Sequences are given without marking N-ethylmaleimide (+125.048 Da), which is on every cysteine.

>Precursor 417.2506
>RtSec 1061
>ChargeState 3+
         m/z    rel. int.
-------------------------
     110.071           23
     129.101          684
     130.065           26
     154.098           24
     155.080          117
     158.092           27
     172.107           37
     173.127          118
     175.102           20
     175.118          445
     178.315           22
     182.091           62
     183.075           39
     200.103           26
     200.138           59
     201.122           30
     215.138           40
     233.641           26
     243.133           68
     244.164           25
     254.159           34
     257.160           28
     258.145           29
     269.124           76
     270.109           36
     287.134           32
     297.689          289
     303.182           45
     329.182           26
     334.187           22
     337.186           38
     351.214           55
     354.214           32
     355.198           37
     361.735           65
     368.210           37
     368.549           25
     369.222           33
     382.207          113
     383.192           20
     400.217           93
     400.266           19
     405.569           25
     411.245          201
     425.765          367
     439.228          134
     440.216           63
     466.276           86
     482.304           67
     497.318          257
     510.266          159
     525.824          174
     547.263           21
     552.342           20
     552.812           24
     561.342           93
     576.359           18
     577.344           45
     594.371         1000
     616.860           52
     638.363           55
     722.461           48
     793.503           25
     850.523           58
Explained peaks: 244.164 y2, 400.266 y3, 497.318 y4, 594.371 y5, 297.689 y5^2, 722.461 y6, 361.735 y6^2, 793.503 y7, 850.523 y8, 425.765 y8^2, 482.304 y9^2, 525.824 y10^2, 561.342 y11^2, 200.103 b2, 287.134 b3, 400.217 b4, 129.101 y1-H2O, 577.344 y5-NH3, 552.342 y11-H2O^2, 182.091 b2-H2O, 183.075 b2-NH3, 269.124 b3-H2O, 270.109 b3-NH3, 382.207 b4-H2O, 383.192 b4-NH3, 439.228 b5-H2O, 440.216 b5-NH3, 510.266 b6-H2O, 638.363 b7-H2O, 368.210 b8-H2O^2, 172.107 a2, 411.245 p-H2O^3, 173.127 int SL-CO, 200.138 int AK, 201.122 int SL, 254.159 int PR, 257.160 int GAK, 258.145 int SLG, 329.182 int ASLG, 351.214 int PPR, 354.214 int GAKP
Candidate peptides:
#1 QASLGAKPPRPK: confident, 99%
PTMs: none; Matched intensity: 79%; Backbone bonds with an ion: 10 of 11; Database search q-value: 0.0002; Neutral mass: 1248.730 Da; Stretches of unproven order: P11-K12

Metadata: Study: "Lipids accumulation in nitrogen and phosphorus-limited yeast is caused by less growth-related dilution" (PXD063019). The study covers Yarrowia lipolytica and Rhodotorula toruloides. Experimental condition: strain: IFO0880; material: cells; method: label-free data-dependent acquisition, Orbitrap Fusion Lumos. The protein sample was treated with trypsin for digestion. Fragmentation technique: HCD.